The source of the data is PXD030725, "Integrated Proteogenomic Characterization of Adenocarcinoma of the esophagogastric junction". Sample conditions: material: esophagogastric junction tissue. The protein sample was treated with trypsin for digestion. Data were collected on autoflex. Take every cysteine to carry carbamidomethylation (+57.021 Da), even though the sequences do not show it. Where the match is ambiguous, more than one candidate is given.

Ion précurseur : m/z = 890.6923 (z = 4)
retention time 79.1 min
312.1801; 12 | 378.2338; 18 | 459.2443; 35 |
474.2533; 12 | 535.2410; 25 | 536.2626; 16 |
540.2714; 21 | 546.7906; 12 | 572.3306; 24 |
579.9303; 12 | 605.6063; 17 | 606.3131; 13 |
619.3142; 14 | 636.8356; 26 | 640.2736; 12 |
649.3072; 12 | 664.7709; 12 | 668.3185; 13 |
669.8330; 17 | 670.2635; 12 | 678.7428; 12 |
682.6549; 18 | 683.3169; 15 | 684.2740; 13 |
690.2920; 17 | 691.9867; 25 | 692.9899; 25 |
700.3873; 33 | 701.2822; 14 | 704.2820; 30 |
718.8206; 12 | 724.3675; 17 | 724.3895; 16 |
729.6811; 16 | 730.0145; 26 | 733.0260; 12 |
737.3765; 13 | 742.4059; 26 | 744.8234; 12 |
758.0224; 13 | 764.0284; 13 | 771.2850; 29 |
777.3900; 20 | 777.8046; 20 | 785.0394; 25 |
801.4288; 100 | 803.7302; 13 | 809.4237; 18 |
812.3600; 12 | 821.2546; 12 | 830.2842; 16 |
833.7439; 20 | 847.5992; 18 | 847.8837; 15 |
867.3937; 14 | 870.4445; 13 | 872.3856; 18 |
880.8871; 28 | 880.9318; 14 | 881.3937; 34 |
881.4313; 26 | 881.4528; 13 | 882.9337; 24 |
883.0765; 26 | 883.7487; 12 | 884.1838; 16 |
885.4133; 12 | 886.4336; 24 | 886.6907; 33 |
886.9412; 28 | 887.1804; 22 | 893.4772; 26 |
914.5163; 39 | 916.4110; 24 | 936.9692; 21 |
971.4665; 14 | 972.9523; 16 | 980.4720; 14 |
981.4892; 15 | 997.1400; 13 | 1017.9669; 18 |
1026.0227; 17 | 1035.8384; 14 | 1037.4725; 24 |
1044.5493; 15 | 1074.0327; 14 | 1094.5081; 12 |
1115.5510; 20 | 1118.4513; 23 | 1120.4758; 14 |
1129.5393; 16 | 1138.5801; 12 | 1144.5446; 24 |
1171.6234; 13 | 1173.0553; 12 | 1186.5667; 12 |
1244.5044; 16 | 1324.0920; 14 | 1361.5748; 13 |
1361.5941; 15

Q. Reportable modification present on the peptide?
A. None.

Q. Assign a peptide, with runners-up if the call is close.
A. HLNRPTLDDSSEEEHAIEITTQEITQLFHR
P(correct): 99%

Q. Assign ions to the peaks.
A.
y2	312.18
y3	459.24
b8^2	474.25
y4	572.33
y10^2	636.84
b12^2	683.32
b18^3	691.99
y5	700.39
b19^3	729.68
b19^3 13C	730.01
y6	801.43
b14^2	812.36
b15-NH3^2	872.39
b15^2	880.89
b15^2 13C	881.39
prec-NH3^4	886.43
prec-NH3^4 13C	886.69
prec-NH3^4 13C2	886.94
y7	914.52
b16^2	916.41
b17^2	972.95
b18^2	1037.47
b20^2	1144.54
y9	1171.62
b21-NH3^2	1186.57

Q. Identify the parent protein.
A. Syntaxin-16 (STX16, O14662), residues 106 to 135.

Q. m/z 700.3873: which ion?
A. m/z 700.3873 is labelled y5, which refers to the last 5 residues (QLFHR), charge 1+.

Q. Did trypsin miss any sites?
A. The peptide contains none.